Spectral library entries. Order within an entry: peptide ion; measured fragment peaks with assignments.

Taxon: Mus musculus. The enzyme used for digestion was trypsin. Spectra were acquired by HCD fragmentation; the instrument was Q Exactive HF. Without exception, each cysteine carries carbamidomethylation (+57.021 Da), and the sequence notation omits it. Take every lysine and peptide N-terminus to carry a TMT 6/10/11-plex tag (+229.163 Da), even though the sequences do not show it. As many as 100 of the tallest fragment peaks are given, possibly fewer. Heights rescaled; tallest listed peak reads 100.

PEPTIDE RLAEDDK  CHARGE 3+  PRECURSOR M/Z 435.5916
	[996.517,2.7]
	[994.524,2.1]
	[990.503,2.6]
	[988.507,2.1]
	[978.501,4.3]
	[946.514,5.3]
	[929.492,8.8] b6
	[912.462,6.7] b6-NH3
	[814.464,11.1] b5
	[806.409,5.9] y5
	[797.436,10.8] b5-NH3
	[735.373,10.3] y4
	[724.076,3.6]
	[717.362,9.0] y4-H2O
	[699.435,8.8] b4
	[682.408,14.4] b4-NH3
	[671.442,2.5] a4
	[656.336,2.8]
	[654.414,4.6]
	[606.330,34.6] y3
	[574.319,9.5]
	[570.391,2.3] b3
	[565.307,5.1]
	[553.367,47.3] b3-NH3
	[539.339,8.1]
	[539.278,2.5]
	[538.301,4.3]
	[525.372,9.3]
	[491.303,41.9] y2
	[482.329,71.9] b2-NH3
	[474.254,20.8]
	[465.249,23.1] b6 2+
	[454.334,20.4]
	[429.256,2.1]
	[416.740,7.8]
	[407.735,27.3] b5 2+
	[393.948,5.1]
	[386.272,7.6] b1
	[376.276,82.1] y1
	[375.938,2.3]
	[371.742,6.8]
	[369.245,60.3]
	[367.229,2.1]
	[350.221,9.8] b4 2+
	[344.250,15.8]
	[342.094,2.3]
	[341.250,11.5]
	[336.224,15.1]
	[333.177,4.2]
	[330.270,2.5]
	[313.244,2.8]
	[301.431,9.0]
	[301.420,5.1]
	[296.882,8.0]
	[278.871,29.4]
	[271.703,6.3]
	[268.887,4.2]
	[262.140,6.6]
	[248.188,3.1]
	[248.181,37.3]
	[247.197,7.0]
	[246.939,14.6]
	[236.184,6.7]
	[230.177,7.9]
	[230.170,100.0] intact tag
	[229.167,2.8]
	[228.929,11.7]
	[227.066,5.5]
	[222.157,5.6]
	[221.160,6.2]
	[219.147,4.4]
	[218.150,8.1]
	[206.660,15.4]
	[201.124,2.6]
	[201.087,4.8]
	[199.072,2.6]
	[196.957,2.2]
	[193.639,17.6] b1 2+
	[188.160,8.0]
	[186.153,4.5]
	[185.056,4.5]
	[181.061,2.1]
	[179.642,2.2]
	[178.946,12.0]
	[176.160,2.9]
	[175.119,10.1]
	[173.150,8.1]
	[173.092,4.7]
	[167.093,2.5]
	[159.125,5.9]
	[158.093,2.8]
	[157.125,2.3]
	[156.115,2.6]
	[156.077,2.3]
	[155.118,5.9]
	[150.951,7.6]
	[147.113,4.9]
	[136.076,6.4]
	[134.956,2.9]
	[132.070,2.3]
Match probability: 99%

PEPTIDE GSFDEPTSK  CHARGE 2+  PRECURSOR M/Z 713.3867
	[1439.499,2.4]
	[1270.646,4.2]
	[1268.638,9.4]
	[1196.593,2.3]
	[1167.520,1.8]
	[1161.158,2.2]
	[1133.172,2.1]
	[1035.364,2.0]
	[891.630,1.8]
	[862.413,2.3] b6
	[858.413,2.1]
	[829.658,1.9]
	[814.749,2.5]
	[806.181,2.0]
	[790.451,14.8] y5
	[772.440,8.3] y5-H2O
	[765.362,24.2] b5
	[737.368,13.1] a5
	[724.866,4.0]
	[661.409,37.0] y4
	[636.320,82.7] b4
	[613.090,2.1]
	[588.644,1.9]
	[574.832,1.9]
	[564.356,3.5] y3
	[564.334,4.0]
	[538.319,3.1]
	[521.292,4.1] b3
	[506.293,2.2]
	[503.280,2.6] b3-H2O
	[501.954,2.0]
	[500.789,2.2]
	[494.243,1.9]
	[493.298,13.5] a3
	[463.309,13.1] y2
	[447.194,2.1]
	[382.167,1.9]
	[376.275,23.4] y1
	[374.224,8.9] b2
	[350.195,3.4]
	[346.228,12.6] a2
	[345.519,1.8]
	[333.564,1.7]
	[330.270,1.7]
	[301.429,19.0]
	[287.192,17.6] b1
	[259.197,4.4] a1
	[251.350,2.1]
	[248.187,3.7]
	[248.181,39.1]
	[230.177,5.7]
	[230.171,100.0] intact tag
	[221.095,1.9]
	[199.538,1.9]
	[188.160,7.2]
	[186.153,4.2]
	[175.119,2.8]
	[173.150,3.0]
	[143.863,1.7]
	[136.076,3.3]
	[120.081,4.1] immonium F
Match probability: 99%

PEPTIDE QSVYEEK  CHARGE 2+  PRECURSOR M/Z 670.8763
	[1186.628,13.8]
	[1185.629,10.1]
	[1183.621,17.7]
	[1182.623,10.9]
	[1168.612,2.8]
	[1166.600,3.0]
	[1165.602,2.6]
	[1111.585,3.7]
	[1094.557,1.8]
	[983.530,12.0] y6
	[965.476,6.7] b6
	[937.481,2.7] a6
	[927.420,3.3]
	[926.418,2.0]
	[896.494,5.8] y5
	[871.426,1.2]
	[870.399,1.3]
	[836.436,14.7] b5
	[826.399,1.3]
	[808.443,4.7] a5
	[797.425,20.3] y4
	[707.393,14.7] b4
	[685.363,4.6]
	[679.399,4.6] a4
	[662.368,2.1] prec-NH3 2+
	[657.378,3.7]
	[641.328,1.6]
	[640.326,1.4]
	[640.298,1.4]
	[639.299,1.1]
	[634.362,14.4] y3
	[629.383,1.4]
	[616.351,4.1] y3-H2O
	[607.329,2.1]
	[544.330,23.7] b3
	[534.164,1.2]
	[528.335,1.8]
	[526.320,6.6] b3-H2O
	[516.335,11.8] a3
	[514.319,1.6]
	[505.319,20.1] y2
	[498.324,1.8]
	[487.308,2.6] y2-H2O
	[471.314,1.1]
	[464.214,4.8]
	[463.712,2.7]
	[455.208,1.1]
	[447.314,1.4]
	[445.261,35.8] b2
	[438.267,3.9]
	[435.703,4.4]
	[435.201,1.8]
	[427.250,4.6] b2-H2O
	[426.698,1.3]
	[422.156,1.3] int(YEE)
	[417.266,9.2] a2
	[415.251,1.3]
	[413.214,2.3]
	[401.272,1.1]
	[382.167,1.4]
	[377.687,1.9]
	[376.276,26.1] y1
	[358.228,34.8] b1
	[350.194,1.8]
	[349.678,1.7]
	[349.177,1.4]
	[330.234,25.8] a1
	[320.666,2.4]
	[315.166,1.1]
	[313.244,1.5]
	[301.426,2.7]
	[301.207,2.1]
	[293.113,3.5] int(YE)
	[287.192,1.1]
	[273.212,2.0]
	[265.118,1.5] int(YE-CO)
	[248.181,6.3]
	[247.197,7.8]
	[230.177,7.7]
	[230.171,100.0] intact tag
	[229.187,1.1]
	[229.167,2.0]
	[218.150,1.1]
	[216.098,1.7]
	[200.103,1.2]
	[188.166,1.2]
	[188.160,10.6]
	[187.108,2.4] int(SV)
	[186.153,7.4]
	[176.166,1.7]
	[176.160,7.1]
	[175.156,3.9]
	[175.119,3.1]
	[173.150,8.4]
	[159.133,1.1]
	[159.113,2.2] int(SV-CO)
	[158.136,1.6]
	[157.133,1.1]
	[155.126,1.6]
	[136.076,5.1] immonium Y
Match probability: 99%

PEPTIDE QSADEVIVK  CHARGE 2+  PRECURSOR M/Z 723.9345
	[1433.617,1.4]
	[1292.744,8.9]
	[1289.730,5.4]
	[1288.733,2.1]
	[1121.756,1.4]
	[1089.637,2.9] y8
	[1071.589,2.7] b8
	[1002.601,2.2] y7
	[972.520,19.0] b7
	[931.564,2.9] y6
	[881.460,2.1]
	[859.437,32.0] b6
	[846.422,2.2]
	[831.440,9.3] a6
	[816.542,9.0] y5
	[798.529,2.8] y5-H2O
	[785.399,1.8]
	[768.372,5.6]
	[760.367,46.1] b5
	[732.373,10.6] a5
	[687.496,6.6] y4
	[687.385,2.4]
	[680.335,2.1]
	[670.374,2.6]
	[653.349,9.0]
	[631.326,36.4] b4
	[629.300,2.1]
	[628.351,1.4]
	[610.342,2.0]
	[602.325,2.6]
	[592.029,1.4]
	[588.428,20.0] y3
	[588.230,3.2]
	[516.298,6.5] b3
	[514.272,1.6]
	[514.239,1.8]
	[502.214,5.3]
	[488.302,2.1] a3
	[484.204,2.3]
	[475.344,30.6] y2
	[468.266,2.8]
	[445.261,17.2] b2
	[419.156,1.5]
	[418.550,1.5]
	[417.266,5.1] a2
	[415.182,1.8] int(ADEV)
	[403.146,8.0] int(SADE)
	[399.209,1.7]
	[391.161,2.3]
	[382.166,18.8]
	[376.275,40.0] y1
	[374.134,2.6]
	[369.177,1.6]
	[358.228,26.2] b1
	[350.194,6.3]
	[344.145,6.1] int(DEV)
	[343.254,1.8]
	[342.967,1.4]
	[335.950,1.5]
	[335.691,11.1]
	[331.254,1.8]
	[330.233,16.7] a1
	[308.501,1.7]
	[301.433,3.0]
	[301.422,6.6]
	[273.120,1.8]
	[272.172,8.9]
	[256.093,7.1]
	[255.145,9.1]
	[251.815,1.6]
	[248.187,2.7]
	[248.181,60.7]
	[247.197,7.0]
	[246.165,1.7]
	[245.077,2.4]
	[243.109,1.4]
	[241.118,5.8]
	[230.177,9.3]
	[230.170,100.0] intact tag
	[230.114,6.1]
	[229.166,2.6]
	[229.118,1.4]
	[213.816,2.7]
	[213.810,22.6]
	[212.103,1.6]
	[195.077,1.6]
	[188.160,10.6]
	[187.072,1.7]
	[186.153,9.1]
	[186.087,1.7]
	[176.166,1.4]
	[176.160,5.7]
	[175.119,14.9]
	[173.150,10.4]
	[166.965,6.8]
	[158.092,1.6]
	[136.076,17.3]
	[135.129,1.4]
	[134.993,33.7]
	[133.043,1.5]
Match probability: 99%

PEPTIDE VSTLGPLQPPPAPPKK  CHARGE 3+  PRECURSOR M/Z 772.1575
	[1289.838,6.0] y8
	[1192.784,14.6] y7
	[1136.721,1.0]
	[1132.709,2.6]
	[1095.730,17.8] y6
	[1038.664,2.8]
	[1037.663,1.1]
	[1035.656,2.9]
	[1034.656,1.3]
	[1025.620,14.6] b8
	[998.678,9.5] y5
	[997.627,4.4] a8
	[941.612,1.1]
	[938.602,1.5]
	[937.605,1.1]
	[927.640,74.6] y4
	[926.638,3.1]
	[914.588,12.5]
	[909.629,1.1] y4-H2O
	[897.562,18.6] b7
	[869.566,17.5] a7
	[835.525,2.5]
	[830.587,20.1] y3
	[817.513,3.1] int(PPAPPK)
	[784.476,3.3] b6
	[770.514,7.3]
	[769.514,5.4]
	[733.532,7.3] y2
	[723.918,2.6]
	[720.460,1.3] int(PAPPK)
	[698.476,3.0]
	[687.425,100.0] b5
	[686.422,1.0]
	[676.469,1.2]
	[669.414,3.5] b5-H2O
	[645.424,1.4] y8 2+
	[630.403,32.0] b4
	[612.393,6.1] b4-H2O
	[602.408,9.1] a4
	[596.895,14.7] y7 2+
	[586.376,1.5]
	[570.382,2.7]
	[552.371,3.4] int(PPK)
	[548.369,3.8] y6 2+
	[517.319,37.2] b3
	[516.316,2.3]
	[499.842,4.4] y5 2+
	[499.308,8.0] b3-H2O
	[489.324,7.0] a3
	[473.329,1.1]
	[473.293,1.4]
	[464.324,18.0] y4 2+
	[455.318,1.1] int(PK)
	[416.270,11.7] b2
	[398.261,1.2] b2-H2O
	[396.224,3.9] int(GPLQ)
	[392.742,3.4]
	[386.260,1.0]
	[378.745,1.2]
	[376.276,7.7] y1
	[363.203,16.9] int(PPPA)
	[344.216,3.5]
	[339.203,9.0] int(PLQ)
	[335.208,7.8]
	[329.238,12.4] b1
	[323.909,1.0]
	[306.699,1.0]
	[306.145,1.1]
	[301.424,7.5]
	[301.244,8.3] a1
	[285.192,2.4]
	[268.166,4.4] int(LGP)
	[266.150,15.2] int(PPA)
	[248.181,5.3]
	[240.171,3.1]
	[238.155,3.5]
	[230.177,3.9]
	[230.171,31.9] intact tag
	[228.171,2.9]
	[211.144,5.2] int(PL)
	[208.108,1.1]
	[195.113,13.7] int(PP)
	[188.160,2.3]
	[183.149,12.8] int(PL-CO)
	[181.097,1.3]
	[176.160,2.7]
	[173.150,1.3]
	[169.097,4.0] int(PA)
	[167.118,6.6] int(PP-CO)
	[155.082,6.4] int(GP)
	[141.102,3.4] int(PA-CO)
	[120.081,1.2]
Match probability: 99%

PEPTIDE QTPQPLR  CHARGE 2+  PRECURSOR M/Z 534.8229
	[914.519,14.6]
	[911.511,19.1]
	[910.511,15.0]
	[894.482,2.0]
	[870.490,2.7]
	[869.492,2.2]
	[867.482,3.1]
	[866.482,2.8]
	[851.449,3.0]
	[850.452,2.0]
	[848.443,3.4]
	[847.440,2.6]
	[839.472,2.4]
	[711.416,6.7] y6
	[704.337,4.3]
	[703.342,13.4]
	[702.339,9.8]
	[684.388,25.5] b4
	[667.389,4.7]
	[656.394,11.6] a4
	[640.362,2.7]
	[635.335,6.2]
	[612.367,2.2]
	[610.367,17.6] y5
	[593.341,4.8] y5-NH3
	[576.314,2.1]
	[573.357,4.7]
	[550.215,3.6]
	[548.223,12.9]
	[547.224,12.7]
	[546.212,12.0]
	[545.217,16.2]
	[544.216,12.9]
	[517.173,2.0]
	[517.144,14.8]
	[512.809,2.7]
	[507.276,2.1]
	[503.287,3.3]
	[473.176,3.6]
	[459.277,40.3] b2
	[455.165,2.5]
	[441.266,4.8] b2-H2O
	[436.255,2.4] int(PQPL)
	[431.281,6.1] a2
	[415.250,7.6]
	[398.162,4.7]
	[391.221,8.2]
	[385.256,9.8] y3
	[376.275,2.8]
	[368.229,28.6] y3-NH3
	[358.229,27.7] b1
	[352.670,36.6]
	[352.174,100.0]
	[351.672,66.7]
	[351.170,2.5]
	[339.122,2.9]
	[330.233,9.9] a1
	[327.166,2.3] int(TPQ)
	[325.223,5.4]
	[321.112,5.8]
	[301.424,2.9]
	[290.182,9.9]
	[288.203,4.0] y2
	[274.187,3.8]
	[271.177,8.2] y2-NH3
	[264.670,2.2]
	[248.187,6.9]
	[248.181,73.1]
	[247.197,3.1]
	[243.109,2.5]
	[239.106,2.1]
	[230.177,3.0]
	[230.170,38.2] intact tag
	[228.171,4.4]
	[226.119,17.3]
	[223.091,3.1]
	[221.096,51.0]
	[214.210,4.1]
	[214.205,3.7]
	[214.183,4.6]
	[214.173,2.2]
	[211.144,10.1]
	[207.992,2.2]
	[200.139,2.1]
	[198.124,3.2]
	[188.160,6.4]
	[187.042,3.3]
	[186.153,4.0]
	[183.149,15.2]
	[176.160,3.9]
	[175.119,44.6] y1
	[173.150,4.4]
	[166.935,2.0]
	[158.093,10.7] y1-NH3
	[157.108,3.0] y1-H2O
	[144.048,2.2]
	[143.016,2.1]
	[136.076,3.0]
	[122.963,3.2]
	[120.081,2.6]
Match probability: 98%